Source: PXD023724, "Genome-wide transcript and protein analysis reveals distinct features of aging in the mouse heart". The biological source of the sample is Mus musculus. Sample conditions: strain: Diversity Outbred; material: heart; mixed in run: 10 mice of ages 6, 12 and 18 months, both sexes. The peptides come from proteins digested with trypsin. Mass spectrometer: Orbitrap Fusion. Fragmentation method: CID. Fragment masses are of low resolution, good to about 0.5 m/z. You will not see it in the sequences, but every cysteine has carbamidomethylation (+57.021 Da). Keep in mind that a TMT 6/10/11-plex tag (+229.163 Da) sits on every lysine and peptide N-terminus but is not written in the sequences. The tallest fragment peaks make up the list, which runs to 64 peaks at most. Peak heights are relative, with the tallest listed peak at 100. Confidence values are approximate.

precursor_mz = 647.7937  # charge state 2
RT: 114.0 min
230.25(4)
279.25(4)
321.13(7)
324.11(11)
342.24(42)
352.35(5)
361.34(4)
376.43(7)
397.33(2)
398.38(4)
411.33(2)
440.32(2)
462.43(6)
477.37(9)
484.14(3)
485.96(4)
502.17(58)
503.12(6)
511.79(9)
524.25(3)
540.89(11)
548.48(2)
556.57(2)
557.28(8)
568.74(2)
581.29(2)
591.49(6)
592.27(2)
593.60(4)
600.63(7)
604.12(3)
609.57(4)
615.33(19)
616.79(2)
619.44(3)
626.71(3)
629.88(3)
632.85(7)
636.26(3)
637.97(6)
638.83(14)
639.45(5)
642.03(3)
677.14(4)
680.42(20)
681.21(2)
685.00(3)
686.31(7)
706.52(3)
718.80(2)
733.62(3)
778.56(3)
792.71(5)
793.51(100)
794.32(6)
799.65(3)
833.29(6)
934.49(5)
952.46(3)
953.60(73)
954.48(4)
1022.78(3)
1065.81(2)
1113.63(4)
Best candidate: MTFALCCY
Confidence in the match: confident, 99%
Modified residues: only the fixed ones
Formula: C54[13C]4H88N11[15N]O15S3
Monoisotopic mass: 1293.5759 Da
Precursor mass error: -2.3 ppm
Explained intensity: 66%
Backbone bonds with an ion: 7 of 7
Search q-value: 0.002
From protein: Mitochondrial pyruvate carrier 1 (Mpc1, P63030)
Species: Mus musculus
Measured neutral mass: 1293.573 Da
Order taken from the database: none
Ions assigned: 324.11: y2-H2O; 342.24: y2; 361.34: b1; 462.43: b2; 502.17: y3; 503.12: y3 M+1; 581.29: a3; 615.33: y4; 638.83: parent-H2O++; 680.42: b4; 686.31: y5; 793.51: b5; 794.32: b5 M+1; 934.49: y7; 953.60: b6; 954.48: b6 M+1; 1113.63: b7